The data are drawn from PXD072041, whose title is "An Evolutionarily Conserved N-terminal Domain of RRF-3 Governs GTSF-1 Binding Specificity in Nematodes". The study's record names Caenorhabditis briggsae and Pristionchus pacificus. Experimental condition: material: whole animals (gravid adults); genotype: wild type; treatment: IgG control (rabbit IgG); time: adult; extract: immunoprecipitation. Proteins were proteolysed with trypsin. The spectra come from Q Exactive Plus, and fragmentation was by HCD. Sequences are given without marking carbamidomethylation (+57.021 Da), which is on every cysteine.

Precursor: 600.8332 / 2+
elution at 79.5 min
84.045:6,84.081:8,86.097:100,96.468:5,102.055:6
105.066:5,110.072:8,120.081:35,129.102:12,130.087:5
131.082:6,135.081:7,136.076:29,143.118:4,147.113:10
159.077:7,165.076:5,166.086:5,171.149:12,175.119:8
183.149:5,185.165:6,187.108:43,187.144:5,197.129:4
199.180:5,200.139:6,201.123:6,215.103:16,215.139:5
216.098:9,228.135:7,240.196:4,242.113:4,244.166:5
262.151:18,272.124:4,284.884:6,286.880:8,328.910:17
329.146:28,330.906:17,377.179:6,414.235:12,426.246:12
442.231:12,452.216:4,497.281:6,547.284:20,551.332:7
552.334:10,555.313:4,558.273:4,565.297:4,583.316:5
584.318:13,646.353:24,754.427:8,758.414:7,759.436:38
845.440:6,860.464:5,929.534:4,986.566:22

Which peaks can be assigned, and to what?
ion	m/z
y1	175.119
y2	262.151
y3	377.179
y5	547.284
y6	646.353
y7	759.436
y9	929.534
y10	986.566
b2	215.103
b3	272.124
b4	329.146
b5	442.231
b6	555.313
a2	187.108
a5	414.235
GGI internal	228.135
imm L/I	86.097

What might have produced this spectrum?
DVGGIIVAVDSR
Confidence: 99%